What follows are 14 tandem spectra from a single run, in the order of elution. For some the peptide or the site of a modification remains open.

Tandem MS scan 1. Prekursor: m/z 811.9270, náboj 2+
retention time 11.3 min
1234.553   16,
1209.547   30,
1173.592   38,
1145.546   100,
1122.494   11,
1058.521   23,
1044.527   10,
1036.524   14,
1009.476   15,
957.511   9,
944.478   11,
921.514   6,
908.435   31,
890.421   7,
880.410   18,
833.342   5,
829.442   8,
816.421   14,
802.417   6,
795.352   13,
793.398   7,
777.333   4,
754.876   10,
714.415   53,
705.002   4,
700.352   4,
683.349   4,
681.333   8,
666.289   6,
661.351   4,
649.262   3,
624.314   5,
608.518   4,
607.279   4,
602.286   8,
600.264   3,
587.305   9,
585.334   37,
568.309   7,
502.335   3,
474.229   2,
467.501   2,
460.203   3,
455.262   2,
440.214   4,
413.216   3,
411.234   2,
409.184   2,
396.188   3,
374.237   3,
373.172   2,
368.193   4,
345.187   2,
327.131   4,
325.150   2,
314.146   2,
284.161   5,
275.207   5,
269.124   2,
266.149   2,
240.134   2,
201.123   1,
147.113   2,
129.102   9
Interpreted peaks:
m/z 147.113: y1+
m/z 374.237: y3+
m/z 585.334: y5+
m/z 700.352: y6+
m/z 957.511: y8+
m/z 1044.527: y9+
m/z 793.398: b7+
m/z 921.514: b8+
m/z 1036.524: b9+
m/z 624.314: b11++
m/z 681.333: b12++
m/z 129.102: y1-H2O+
m/z 568.309: y5-NH3+
m/z 1173.592: y10-H2O+
m/z 587.305: y10-H2O++
m/z 802.417: parent-NH3++
m/z 327.131: int(DPN)
m/z 373.172: int(EKD)
m/z 460.203: int(SEKD)
Peptide: KISTFSEKDPNNIK selected as M+2 - 90%
Intensity explained: 28% | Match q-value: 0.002 | Measured neutral mass: 1621.839 Da (M+2 peak) | Order not fixed by the main ion series: K1-F5, P10-N11

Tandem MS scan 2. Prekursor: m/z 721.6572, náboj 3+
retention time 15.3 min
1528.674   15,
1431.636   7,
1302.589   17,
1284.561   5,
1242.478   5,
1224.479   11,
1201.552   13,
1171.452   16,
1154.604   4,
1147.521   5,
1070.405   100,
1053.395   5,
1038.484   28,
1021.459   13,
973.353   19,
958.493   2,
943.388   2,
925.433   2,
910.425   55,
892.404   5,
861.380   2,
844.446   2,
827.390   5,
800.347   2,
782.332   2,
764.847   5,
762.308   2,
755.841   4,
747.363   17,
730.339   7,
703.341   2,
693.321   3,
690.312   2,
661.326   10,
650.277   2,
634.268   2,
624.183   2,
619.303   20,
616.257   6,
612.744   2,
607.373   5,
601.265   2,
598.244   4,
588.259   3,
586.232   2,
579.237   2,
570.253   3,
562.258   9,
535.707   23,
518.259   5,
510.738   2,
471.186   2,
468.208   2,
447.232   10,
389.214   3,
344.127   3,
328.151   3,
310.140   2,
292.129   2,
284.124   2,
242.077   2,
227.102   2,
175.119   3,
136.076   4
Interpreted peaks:
m/z 175.119: y1+
m/z 389.214: y3+
m/z 518.259: y4+
m/z 619.303: y5+
m/z 747.363: y6+
m/z 910.425: y7+
m/z 1038.484: y8+
m/z 1201.552: y9+
m/z 1302.589: y10+
m/z 1431.636: y11+
m/z 764.847: y12++
m/z 634.268: b7+
m/z 730.339: y6-NH3+
m/z 1021.459: y8-NH3+
m/z 510.738: y8-H2O++
m/z 755.841: y12-H2O++
m/z 284.124: b3-H2O+
m/z 616.257: b7-H2O+
m/z 227.102: int(PE)
m/z 292.129: int(YQ)
m/z 310.140: int(PET-H2O)
m/z 328.151: int(PET)
m/z 782.332: int(PETYQY)
m/z 136.076: imm(Y)
Peptide: ATESSSAPETYQYQTEVDR selected as M+1 - 99%
Intensity explained: 42% | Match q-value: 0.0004 | Measured neutral mass: 2161.950 Da (M+1 peak) | Order not fixed by the main ion series: A1-A7, V17-D18

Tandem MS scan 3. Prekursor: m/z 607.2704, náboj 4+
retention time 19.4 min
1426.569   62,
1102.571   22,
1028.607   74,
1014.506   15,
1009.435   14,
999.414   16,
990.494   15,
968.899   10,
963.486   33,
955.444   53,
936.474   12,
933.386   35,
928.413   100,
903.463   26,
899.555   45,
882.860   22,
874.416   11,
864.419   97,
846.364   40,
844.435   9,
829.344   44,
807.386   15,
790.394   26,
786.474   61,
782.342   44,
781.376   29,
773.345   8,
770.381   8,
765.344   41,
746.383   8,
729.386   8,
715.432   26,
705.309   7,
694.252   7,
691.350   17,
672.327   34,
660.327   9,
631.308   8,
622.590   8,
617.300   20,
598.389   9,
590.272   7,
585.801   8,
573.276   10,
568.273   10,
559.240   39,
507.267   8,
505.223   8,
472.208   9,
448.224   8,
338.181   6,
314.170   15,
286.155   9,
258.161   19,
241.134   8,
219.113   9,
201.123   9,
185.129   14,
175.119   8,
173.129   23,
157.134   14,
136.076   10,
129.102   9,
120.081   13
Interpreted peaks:
m/z 175.119: y1+
m/z 472.208: y3+
m/z 559.240: y4+
m/z 672.327: y5+
m/z 846.364: y6+
m/z 1009.435: y7+
m/z 505.223: y7++
m/z 1426.569: y12+
m/z 882.860: y16++
m/z 933.386: y17++
m/z 622.590: y17+++
m/z 968.899: y18++
m/z 201.123: b2+
m/z 829.344: y6-NH3+
m/z 173.129: a2+
m/z 338.181: int(LSH)
m/z 120.081: imm(F)
m/z 136.076: imm(Y)
Peptide: SIFAAATGGSHGSASDYC(pam)LSHC(cam)R - 90%
Intensity explained: 28% | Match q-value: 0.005 | Measured neutral mass: 2425.052 Da | Order not fixed by the main ion series: S1-I2, F3-A5, G8-H11, G12-D16, H21-C22

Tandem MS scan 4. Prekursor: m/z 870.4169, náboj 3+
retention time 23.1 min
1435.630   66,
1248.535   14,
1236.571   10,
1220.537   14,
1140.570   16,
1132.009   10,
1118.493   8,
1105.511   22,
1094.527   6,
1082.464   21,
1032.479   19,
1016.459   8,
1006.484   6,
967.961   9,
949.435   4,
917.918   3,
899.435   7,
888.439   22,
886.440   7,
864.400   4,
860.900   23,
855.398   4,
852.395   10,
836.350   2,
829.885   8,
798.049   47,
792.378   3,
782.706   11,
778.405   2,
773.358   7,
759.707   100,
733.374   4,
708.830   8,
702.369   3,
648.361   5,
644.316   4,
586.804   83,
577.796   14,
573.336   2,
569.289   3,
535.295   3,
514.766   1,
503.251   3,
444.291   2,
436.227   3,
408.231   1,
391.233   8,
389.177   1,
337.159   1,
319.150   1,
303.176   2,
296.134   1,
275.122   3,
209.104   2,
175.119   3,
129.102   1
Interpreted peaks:
m/z 175.119: y1+
m/z 444.291: y4+
m/z 573.336: y5+
m/z 702.369: y6+
m/z 888.439: y8+
m/z 586.804: y10++
m/z 644.316: y11++
m/z 708.830: y12++
m/z 773.358: y13++
m/z 886.440: y15++
m/z 967.961: y16++
m/z 1032.479: y17++
m/z 759.707: y19+++
m/z 798.049: y20+++
m/z 836.350: b7+
m/z 949.435: b8+
m/z 1435.630: b12+
m/z 1082.464: b18++
m/z 1132.009: b19++
m/z 577.796: y10-H2O++
Peptide: SQN(deam)GREYLLEEDQRGEEEVVAR selected as M+2 - 80% / SQ(deam)NGREYLLEEDQRGEEEVVAR selected as M+2 - 5%
Measured neutral mass: 2608.229 Da (M+2 peak)

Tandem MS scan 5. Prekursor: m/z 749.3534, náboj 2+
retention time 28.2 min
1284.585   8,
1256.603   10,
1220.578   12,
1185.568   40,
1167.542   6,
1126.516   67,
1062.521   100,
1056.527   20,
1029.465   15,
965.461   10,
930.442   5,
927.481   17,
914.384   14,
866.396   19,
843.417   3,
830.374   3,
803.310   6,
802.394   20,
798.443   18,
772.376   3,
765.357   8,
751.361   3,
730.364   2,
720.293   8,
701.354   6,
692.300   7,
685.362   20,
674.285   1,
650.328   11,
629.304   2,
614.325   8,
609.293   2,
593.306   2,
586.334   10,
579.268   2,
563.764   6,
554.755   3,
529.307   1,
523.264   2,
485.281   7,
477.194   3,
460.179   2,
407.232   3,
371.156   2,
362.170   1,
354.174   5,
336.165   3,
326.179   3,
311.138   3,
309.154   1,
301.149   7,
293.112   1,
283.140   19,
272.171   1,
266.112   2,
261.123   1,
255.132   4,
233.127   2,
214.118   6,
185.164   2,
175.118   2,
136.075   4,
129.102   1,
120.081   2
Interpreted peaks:
m/z 175.118: y1+
m/z 272.171: y2+
m/z 485.281: y5+
m/z 614.325: y6+
m/z 685.362: y7+
m/z 798.443: y8+
m/z 927.481: y9+
m/z 1056.527: y10+
m/z 1185.568: y11+
m/z 311.138: b2+
m/z 326.179: y3-NH3+
m/z 283.140: a2+
m/z 214.118: int(AAA)
m/z 120.081: imm(F)
m/z 136.075: imm(Y)
Peptide: FYEEELAEAAAPR selected as M+2 - 99%
Intensity explained: 28% | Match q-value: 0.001 | Measured neutral mass: 1496.692 Da (M+2 peak) | Order not fixed by the main ion series: F1-Y2

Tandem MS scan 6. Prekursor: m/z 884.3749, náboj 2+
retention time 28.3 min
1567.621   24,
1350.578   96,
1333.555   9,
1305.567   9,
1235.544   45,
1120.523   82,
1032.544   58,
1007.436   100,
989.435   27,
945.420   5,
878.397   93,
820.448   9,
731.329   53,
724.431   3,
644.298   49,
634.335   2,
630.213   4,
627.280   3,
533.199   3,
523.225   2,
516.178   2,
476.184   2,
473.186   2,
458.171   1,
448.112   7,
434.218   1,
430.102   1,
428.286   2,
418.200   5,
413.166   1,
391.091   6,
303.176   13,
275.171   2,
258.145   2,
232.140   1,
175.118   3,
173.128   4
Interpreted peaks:
m/z 175.118: y1+
m/z 232.140: y2+
m/z 303.176: y3+
m/z 418.200: y4+
m/z 644.298: y6+
m/z 731.329: y7+
m/z 878.397: y8+
m/z 1007.436: y9+
m/z 1120.523: y10+
m/z 1235.544: y11+
m/z 1567.621: y14+
m/z 258.145: b3+
m/z 533.199: b5+
m/z 627.280: y6-NH3+
m/z 989.435: y9-H2O+
m/z 1333.555: y12-NH3+
m/z 516.178: b5-NH3+
m/z 630.213: b6-H2O+
m/z 173.128: a2+
m/z 391.091: int(C(cam)N(deam)D)
m/z 413.166: int(PEDA)
m/z 448.112: int(GC(cam)N(deam)D)
m/z 473.186: int(N(deam)DIE)
Peptide: SLGC(cam)N(deam)DIEFSPEDAGR - 99%
Intensity explained: 74% | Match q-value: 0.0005 | Measured neutral mass: 1766.735 Da | Order not fixed by the main ion series: S1-L2, C4-N5, P11-E12

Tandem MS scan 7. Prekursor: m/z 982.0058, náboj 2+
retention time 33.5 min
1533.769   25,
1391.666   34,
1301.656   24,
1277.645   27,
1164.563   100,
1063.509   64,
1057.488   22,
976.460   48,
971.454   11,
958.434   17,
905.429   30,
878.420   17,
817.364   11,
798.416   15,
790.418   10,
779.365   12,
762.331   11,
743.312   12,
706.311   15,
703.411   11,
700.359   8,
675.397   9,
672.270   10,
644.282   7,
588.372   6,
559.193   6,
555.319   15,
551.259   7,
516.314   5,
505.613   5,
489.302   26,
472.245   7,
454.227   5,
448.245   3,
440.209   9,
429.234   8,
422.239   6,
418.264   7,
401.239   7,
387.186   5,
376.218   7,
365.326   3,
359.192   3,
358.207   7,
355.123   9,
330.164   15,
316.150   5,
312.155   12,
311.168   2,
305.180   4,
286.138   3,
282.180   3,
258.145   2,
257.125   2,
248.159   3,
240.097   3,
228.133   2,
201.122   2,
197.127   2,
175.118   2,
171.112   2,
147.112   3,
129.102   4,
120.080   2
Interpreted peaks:
m/z 147.112: y1+
m/z 248.159: y2+
m/z 376.218: y3+
m/z 489.302: y4+
m/z 588.372: y5+
m/z 675.397: y6+
m/z 790.418: y7+
m/z 1063.509: y10+
m/z 1164.563: y11+
m/z 1277.645: y12+
m/z 1391.666: y13+
m/z 1533.769: y15+
m/z 330.164: b3+
m/z 429.234: b4+
m/z 798.416: b8+
m/z 129.102: y1-H2O+
m/z 358.207: y3-H2O+
m/z 359.192: y3-NH3+
m/z 197.127: b2-H2O+
m/z 312.155: b3-H2O+
m/z 401.239: a4+
m/z 171.112: int(VA)
m/z 228.133: int(NL)
m/z 257.125: int(AAN)
m/z 286.138: int(DVA)
m/z 316.150: int(TDV)
m/z 387.186: int(TDVA)
Peptide: LTDVAANLTSADDSVLQTK selected as M+1 - 99%
Intensity explained: 52% | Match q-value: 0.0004 | Measured neutral mass: 1961.997 Da (M+1 peak) | Order not fixed by the main ion series: L1-D3, S10-D12

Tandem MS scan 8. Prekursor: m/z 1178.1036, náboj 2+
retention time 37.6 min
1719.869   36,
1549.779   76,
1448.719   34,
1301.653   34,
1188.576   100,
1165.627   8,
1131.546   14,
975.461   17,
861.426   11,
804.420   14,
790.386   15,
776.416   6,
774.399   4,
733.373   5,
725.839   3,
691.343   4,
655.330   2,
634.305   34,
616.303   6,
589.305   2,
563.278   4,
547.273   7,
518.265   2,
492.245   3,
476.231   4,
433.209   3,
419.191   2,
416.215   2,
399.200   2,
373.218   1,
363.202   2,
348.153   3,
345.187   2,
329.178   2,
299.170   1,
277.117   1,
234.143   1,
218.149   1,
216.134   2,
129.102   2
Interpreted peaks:
m/z 218.149: y2+
m/z 476.231: y4+
m/z 547.273: y5+
m/z 634.305: y6+
m/z 733.373: y7+
m/z 790.386: y8+
m/z 861.426: y9+
m/z 975.461: y10+
m/z 1131.546: y12+
m/z 1188.576: y13+
m/z 1301.653: y14+
m/z 1448.719: y15+
m/z 1549.779: y16+
m/z 1719.869: y18+
m/z 216.134: b2+
m/z 363.202: b3+
m/z 492.245: b4+
m/z 563.278: b5+
m/z 691.343: b7+
m/z 804.420: b8+
m/z 1165.627: b11+
m/z 129.102: y1-H2O+
m/z 329.178: y3-H2O+
m/z 345.187: b3-H2O+
m/z 616.303: b6-H2O+
m/z 277.117: int(FE)
m/z 348.153: int(FEA)
m/z 419.191: int(FEAA)
Peptide: SKFEAAGITFIGGVNAGVSAEEAK selected as M+2 - 99%
Intensity explained: 94% | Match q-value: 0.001 | Measured neutral mass: 2354.193 Da (M+2 peak) | Order not fixed by the main ion series: S1-K2, G13-V14, A23-K24

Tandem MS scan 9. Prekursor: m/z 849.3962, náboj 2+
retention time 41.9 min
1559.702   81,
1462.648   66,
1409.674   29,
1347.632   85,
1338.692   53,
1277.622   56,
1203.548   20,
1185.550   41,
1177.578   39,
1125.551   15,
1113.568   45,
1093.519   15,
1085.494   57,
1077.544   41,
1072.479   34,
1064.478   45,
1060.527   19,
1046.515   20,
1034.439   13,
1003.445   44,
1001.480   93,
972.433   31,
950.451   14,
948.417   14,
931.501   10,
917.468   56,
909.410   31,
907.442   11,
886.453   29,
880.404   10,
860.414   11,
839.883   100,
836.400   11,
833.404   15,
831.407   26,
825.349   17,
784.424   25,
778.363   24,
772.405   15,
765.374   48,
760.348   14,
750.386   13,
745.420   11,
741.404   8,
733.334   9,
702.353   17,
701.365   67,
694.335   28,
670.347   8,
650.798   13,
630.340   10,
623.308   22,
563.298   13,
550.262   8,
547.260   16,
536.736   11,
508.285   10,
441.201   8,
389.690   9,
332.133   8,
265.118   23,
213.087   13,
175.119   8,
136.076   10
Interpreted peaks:
m/z 175.119: y1+
m/z 547.260: y4+
m/z 825.349: y6+
m/z 972.433: y7+
m/z 1085.494: y8+
m/z 1347.632: y10+
m/z 1462.648: y11+
m/z 1559.702: y12+
m/z 733.334: b11++
m/z 332.133: b3-H2O+
m/z 839.883: parent-H2O++
m/z 136.076: imm(Y)
Peptide: HPDYVIFYDWEGR selected as M+1 - 99%
Intensity explained: 28% | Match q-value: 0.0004 | Measured neutral mass: 1696.778 Da (M+1 peak) | Order not fixed by the main ion series: Y4-V5, Y8-D9, W10-E11

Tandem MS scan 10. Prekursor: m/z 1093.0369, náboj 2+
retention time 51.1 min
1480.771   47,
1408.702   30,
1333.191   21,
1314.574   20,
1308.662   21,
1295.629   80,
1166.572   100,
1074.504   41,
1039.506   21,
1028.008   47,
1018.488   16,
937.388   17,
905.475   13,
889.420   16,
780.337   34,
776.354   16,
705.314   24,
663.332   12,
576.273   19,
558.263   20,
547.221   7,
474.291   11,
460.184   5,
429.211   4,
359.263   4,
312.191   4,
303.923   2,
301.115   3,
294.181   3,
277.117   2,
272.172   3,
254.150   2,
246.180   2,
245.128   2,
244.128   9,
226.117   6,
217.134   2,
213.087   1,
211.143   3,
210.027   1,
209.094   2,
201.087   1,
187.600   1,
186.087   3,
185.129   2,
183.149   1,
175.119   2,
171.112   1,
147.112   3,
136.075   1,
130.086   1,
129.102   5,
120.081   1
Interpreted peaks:
m/z 147.112: y1+
m/z 246.180: y2+
m/z 359.263: y3+
m/z 474.291: y4+
m/z 905.475: y8+
m/z 1166.572: y11+
m/z 1295.629: y12+
m/z 1408.702: y13+
m/z 186.087: b2+
m/z 301.115: b3+
m/z 429.211: b4+
m/z 576.273: b5+
m/z 705.314: b6+
m/z 776.354: b7+
m/z 1018.488: b9+
m/z 129.102: y1-H2O+
m/z 130.086: y1-NH3+
m/z 558.263: b5-H2O+
m/z 185.129: int(AI)
m/z 201.087: int(EA)
m/z 244.128: int(DK)
m/z 277.117: int(FE)
m/z 460.184: int(C(cam)ALD)
m/z 120.081: imm(F)
Peptide: GQDKFEAIEGGFSC(cam)ALDLVK selected as M+1 - 99%
Intensity explained: 52% | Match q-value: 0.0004 | Measured neutral mass: 2184.059 Da (M+1 peak) | Order not fixed by the main ion series: G1-Q2, G10-F12, S13-L16

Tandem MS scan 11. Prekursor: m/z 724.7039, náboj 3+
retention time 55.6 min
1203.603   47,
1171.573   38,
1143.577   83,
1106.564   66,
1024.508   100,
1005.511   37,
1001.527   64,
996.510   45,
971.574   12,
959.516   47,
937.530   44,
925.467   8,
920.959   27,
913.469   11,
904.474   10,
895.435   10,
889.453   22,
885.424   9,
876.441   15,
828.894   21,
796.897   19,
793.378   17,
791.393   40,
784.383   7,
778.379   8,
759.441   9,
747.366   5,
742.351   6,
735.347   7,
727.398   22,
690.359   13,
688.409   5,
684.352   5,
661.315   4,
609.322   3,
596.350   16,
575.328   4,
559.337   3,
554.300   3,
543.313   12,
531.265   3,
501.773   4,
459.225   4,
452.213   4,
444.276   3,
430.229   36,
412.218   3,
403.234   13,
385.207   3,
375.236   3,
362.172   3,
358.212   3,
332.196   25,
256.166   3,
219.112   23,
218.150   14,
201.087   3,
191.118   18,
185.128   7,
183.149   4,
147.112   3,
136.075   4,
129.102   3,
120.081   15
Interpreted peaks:
m/z 147.112: y1+
m/z 218.150: y2+
m/z 430.229: y4+
m/z 543.313: y5+
m/z 791.393: y7+
m/z 904.474: y8+
m/z 1001.527: y9+
m/z 793.378: y14++
m/z 828.894: y15++
m/z 920.959: y17++
m/z 219.112: b2+
m/z 332.196: b3+
m/z 403.234: b4+
m/z 1024.508: b10+
m/z 1171.573: b11+
m/z 129.102: y1-H2O+
m/z 412.218: y4-H2O+
m/z 727.398: y7-CH4SO+
m/z 937.530: y9-CH4SO+
m/z 784.383: y14-H2O++
m/z 796.897: y15-CH4SO++
m/z 876.441: y16-H2O++
m/z 191.118: a2+
m/z 375.236: a4+
m/z 996.510: a10+
m/z 1143.577: a11+
m/z 185.128: int(LA)
m/z 256.166: int(ALA)
m/z 358.212: int(FPI)
m/z 362.172: int(ITM(ox))
m/z 459.225: int(PITM(ox))
m/z 120.081: imm(F)
Peptide: AFLALAEASQFPITM(ox)LPDAK with a sodium ion in place of a proton (+21.982 Da) (unlocalised) - 90%
Measured neutral mass: 2171.090 Da

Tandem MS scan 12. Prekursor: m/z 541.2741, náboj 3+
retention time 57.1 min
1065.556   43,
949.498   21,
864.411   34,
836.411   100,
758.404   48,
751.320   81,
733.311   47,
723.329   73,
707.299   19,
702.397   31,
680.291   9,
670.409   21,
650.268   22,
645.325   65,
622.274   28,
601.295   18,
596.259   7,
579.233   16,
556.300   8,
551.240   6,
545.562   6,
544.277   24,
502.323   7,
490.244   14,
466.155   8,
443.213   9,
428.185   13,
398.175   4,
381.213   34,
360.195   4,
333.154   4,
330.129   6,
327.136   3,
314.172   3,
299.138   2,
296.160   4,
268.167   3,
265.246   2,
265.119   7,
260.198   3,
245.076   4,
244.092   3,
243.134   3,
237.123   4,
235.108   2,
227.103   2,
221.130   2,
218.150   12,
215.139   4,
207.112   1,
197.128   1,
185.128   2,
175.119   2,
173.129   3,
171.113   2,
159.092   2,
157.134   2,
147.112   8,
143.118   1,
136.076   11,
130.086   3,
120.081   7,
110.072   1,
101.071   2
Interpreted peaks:
m/z 147.112: y1+
m/z 218.150: y2+
m/z 381.213: y3+
m/z 544.277: y4+
m/z 645.325: y5+
m/z 758.404: y6+
m/z 466.155: b5+
m/z 579.233: b6+
m/z 650.268: b7+
m/z 751.320: b8+
m/z 864.411: b9+
m/z 130.086: y1-NH3+
m/z 733.311: b8-H2O+
m/z 101.071: a2+
m/z 551.240: a6+
m/z 723.329: a8+
m/z 836.411: a9+
m/z 157.134: int(LA-CO)
m/z 185.128: int(LA)
m/z 197.128: int(TL-H2O)
m/z 207.112: int(YA-CO)
m/z 215.139: int(TL)
m/z 235.108: int(YA)
m/z 237.123: int(TY-CO)
m/z 243.134: int(EL)
m/z 265.119: int(TY)
m/z 296.160: int(ELA-H2O)
m/z 299.138: int(YY-CO)
m/z 314.172: int(ELA)
m/z 327.136: int(YY)
m/z 136.076: imm(Y)
Peptide: AGADELATLLTYYAK with a sodium ion in place of a proton (+21.982 Da) (unlocalised) - 90%
Measured neutral mass: 1620.800 Da

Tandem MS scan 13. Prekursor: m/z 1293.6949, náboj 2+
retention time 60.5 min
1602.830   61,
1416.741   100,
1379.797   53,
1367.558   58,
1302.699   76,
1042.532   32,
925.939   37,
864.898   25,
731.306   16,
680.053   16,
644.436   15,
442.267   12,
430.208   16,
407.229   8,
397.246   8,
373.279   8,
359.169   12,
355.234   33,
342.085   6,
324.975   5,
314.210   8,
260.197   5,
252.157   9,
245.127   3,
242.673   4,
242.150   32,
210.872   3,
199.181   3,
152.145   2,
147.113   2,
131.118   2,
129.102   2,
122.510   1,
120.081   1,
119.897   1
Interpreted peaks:
m/z 147.113: y1+
m/z 260.197: y2+
m/z 373.279: y3+
m/z 644.436: y6+
m/z 1416.741: y13+
m/z 1602.830: y14+
m/z 242.150: b2+
m/z 355.234: b3+
m/z 129.102: y1-H2O+
m/z 314.210: int(LLS)
m/z 359.169: int(PFN)
m/z 430.208: int(PFNA)
m/z 442.267: int(QLLS)
m/z 120.081: imm(F)
Peptide: LQLLSPFNAWN(deam)GKDIEDATVLIK - 90%
Intensity explained: 45% | Measured neutral mass: 2585.375 Da | Order not fixed by the main ion series: L1-Q2, L4-A9, N11-D17, A18-V20

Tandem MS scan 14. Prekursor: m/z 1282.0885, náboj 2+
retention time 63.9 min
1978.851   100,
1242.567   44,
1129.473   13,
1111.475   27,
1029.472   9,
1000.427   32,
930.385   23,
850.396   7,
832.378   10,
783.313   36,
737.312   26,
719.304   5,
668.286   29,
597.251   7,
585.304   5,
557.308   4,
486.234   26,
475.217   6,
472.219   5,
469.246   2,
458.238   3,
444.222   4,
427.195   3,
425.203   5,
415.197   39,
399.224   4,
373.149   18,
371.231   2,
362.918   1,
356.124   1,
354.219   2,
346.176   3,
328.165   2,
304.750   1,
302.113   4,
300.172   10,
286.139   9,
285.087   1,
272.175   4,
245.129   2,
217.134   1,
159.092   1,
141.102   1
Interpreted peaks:
m/z 425.203: y3+
m/z 597.251: y5+
m/z 668.286: y6+
m/z 783.313: y7+
m/z 930.385: y8+
m/z 1129.473: y10+
m/z 1242.567: y11+
m/z 1978.851: y17+
m/z 300.172: b2+
m/z 415.197: b3+
m/z 486.234: b4+
m/z 585.304: b5+
m/z 1111.475: y10-H2O+
m/z 272.175: a2+
m/z 458.238: a4+
m/z 557.308: a5+
m/z 217.134: int(PF-CO)
m/z 245.129: int(PF)
m/z 286.139: int(DAV)
m/z 302.113: int(WD)
m/z 328.165: int(PFT-H2O)
m/z 346.176: int(PFT)
m/z 373.149: int(WDA)
m/z 472.219: int(WDAV)
m/z 475.217: int(PFTE)
m/z 737.312: int(PFTEFD)
m/z 159.092: imm(W)
Peptide: LWDAVPFTEFDLQAFN(deam)AGDYDK - 98%
Intensity explained: 84% | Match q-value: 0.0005 | Measured neutral mass: 2562.162 Da | Order not fixed by the main ion series: L1-W2, P6-D11, Q13-A14, G18-D19, Y20-K22

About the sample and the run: Sample organism: Polytomella sp. SAG 198.80. Conditions of this sample: strain: SAG 198.80; material: cells; medium: HBP medium with butyrate (1 gC/L); time: exponential growth phase. Digestion enzyme: trypsin. The instrument used was Q Exactive HF.